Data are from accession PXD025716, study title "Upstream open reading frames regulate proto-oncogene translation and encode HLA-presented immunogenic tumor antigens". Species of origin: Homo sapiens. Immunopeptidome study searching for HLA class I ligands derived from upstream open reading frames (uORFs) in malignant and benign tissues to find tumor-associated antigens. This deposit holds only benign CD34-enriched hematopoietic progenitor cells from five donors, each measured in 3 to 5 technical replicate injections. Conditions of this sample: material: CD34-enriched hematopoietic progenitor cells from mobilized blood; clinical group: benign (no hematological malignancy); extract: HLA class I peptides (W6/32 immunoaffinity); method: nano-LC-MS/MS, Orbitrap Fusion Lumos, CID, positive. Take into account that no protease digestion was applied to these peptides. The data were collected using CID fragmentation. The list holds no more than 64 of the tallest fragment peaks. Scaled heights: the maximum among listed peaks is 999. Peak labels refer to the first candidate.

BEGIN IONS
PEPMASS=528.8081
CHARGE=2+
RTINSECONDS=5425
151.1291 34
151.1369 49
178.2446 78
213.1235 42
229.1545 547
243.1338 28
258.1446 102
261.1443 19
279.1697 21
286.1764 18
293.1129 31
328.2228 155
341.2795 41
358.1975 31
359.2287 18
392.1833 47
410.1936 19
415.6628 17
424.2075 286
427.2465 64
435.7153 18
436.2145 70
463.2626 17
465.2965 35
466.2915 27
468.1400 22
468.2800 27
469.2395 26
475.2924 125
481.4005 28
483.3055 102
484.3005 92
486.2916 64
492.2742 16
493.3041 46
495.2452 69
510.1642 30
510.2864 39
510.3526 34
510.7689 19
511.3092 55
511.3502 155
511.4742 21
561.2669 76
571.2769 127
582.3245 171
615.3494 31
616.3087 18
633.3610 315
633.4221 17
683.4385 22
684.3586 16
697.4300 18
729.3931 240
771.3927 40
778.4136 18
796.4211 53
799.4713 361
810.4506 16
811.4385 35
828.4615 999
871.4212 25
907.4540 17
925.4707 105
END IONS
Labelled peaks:
y2: 229.1545
b3: 258.1446
y3: 328.2228
b5: 469.2395
y4: 475.2924
b6: 582.3245
b7: 729.3931
y7: 799.4713
b8-H2O: 810.4506
b8-NH3: 811.4385
b8: 828.4615
Suggested sequence: SAVPNLFVPL - near certain, 99%
PTMs: none | Chemical formula: C51H81N11O13 | Protein match: Alpha-adducin (ADD1, P35611) | Protein positions: 483-492 | Protein's organism: Homo sapiens | Measured neutral mass: 1055.602 Da
Further peaks fit a co-eluting peptide: TAISLFYEL [z=2] - y2 261.1443, b3 286.1764, y3 424.2075, b5 486.2916, y4 571.2769, b6 633.3610, y5 684.3586, y6 771.3927, b7 796.4211, b8 925.4707